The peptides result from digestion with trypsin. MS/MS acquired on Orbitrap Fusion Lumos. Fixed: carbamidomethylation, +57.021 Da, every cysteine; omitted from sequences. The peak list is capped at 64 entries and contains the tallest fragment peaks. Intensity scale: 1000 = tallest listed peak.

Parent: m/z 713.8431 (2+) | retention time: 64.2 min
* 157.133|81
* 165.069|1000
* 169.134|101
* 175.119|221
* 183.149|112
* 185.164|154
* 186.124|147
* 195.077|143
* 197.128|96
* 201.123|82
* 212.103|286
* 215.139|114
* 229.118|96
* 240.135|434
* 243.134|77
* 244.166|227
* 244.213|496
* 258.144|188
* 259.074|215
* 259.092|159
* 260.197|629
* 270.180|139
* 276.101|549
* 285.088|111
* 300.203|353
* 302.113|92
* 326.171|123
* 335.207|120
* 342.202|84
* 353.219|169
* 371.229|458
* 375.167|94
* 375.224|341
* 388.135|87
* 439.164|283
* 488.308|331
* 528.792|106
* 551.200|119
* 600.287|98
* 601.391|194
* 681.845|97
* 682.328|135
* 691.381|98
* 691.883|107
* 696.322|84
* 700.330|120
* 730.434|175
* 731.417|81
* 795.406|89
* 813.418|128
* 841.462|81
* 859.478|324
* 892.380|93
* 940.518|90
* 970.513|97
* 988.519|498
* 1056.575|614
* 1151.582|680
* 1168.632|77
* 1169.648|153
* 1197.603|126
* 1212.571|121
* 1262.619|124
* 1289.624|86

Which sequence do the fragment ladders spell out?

For precursor m/z 713.8431 and charge 2+: neutral mass 1425.672 Da.

Series: y; read from: C-terminus; start: water plus a proton (19.018):
y2 260.197: +241.179 = possibly K + L/I
y3 375.224: +115.027 = D
y4 488.308: +113.084 = L/I
y5 601.391: +113.083 = L/I
y6 730.434: +129.043 = E
y7 859.478: +129.044 = E
y8 988.519: +129.041 = E
y9 1151.582: +163.063 = Y
The gap from the last y ion to the whole peptide (MH+) is 275.10, which corresponds to possibly M(+15.99) + Q

b series from the N-terminal end, starting value H+ (1.007):
b2 276.101: +275.094 = possibly M(+15.99) + Q
b3 439.164: +163.063 = Y

Together the steps give [gap 275.094]YEEELLD[gap 241.179], with each open stretch written as its mass. Mass does not tell L from I, so L stands for either.

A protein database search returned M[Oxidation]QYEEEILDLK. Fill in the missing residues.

Gap 275.094 -> M[Oxidation]Q (275.094)
Gap 241.179 -> LK (241.179)
The whole peptide comes to 1425.670 Da, against 1425.672 measured.

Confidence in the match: 99%
Annotation: 260.197 [y2] | 375.224 [y3] | 488.308 [y4] | 601.391 [y5] | 730.434 [y6] | 859.478 [y7] | 988.519 [y8] | 1151.582 [y9] | 276.101 [b2] | 439.164 [b3] | 841.462 [y7-H2O] | 970.513 [y8-H2O] | 1262.619 [y10-NH3] | 212.103 [b2-CH4SO] | 259.074 [b2-NH3] | 375.167 [b3-CH4SO] | 681.845 [prec-CH4SO++] | 342.202 [internal-ILD] | 388.135 [internal-EEE] | 551.200 [internal-YEEE]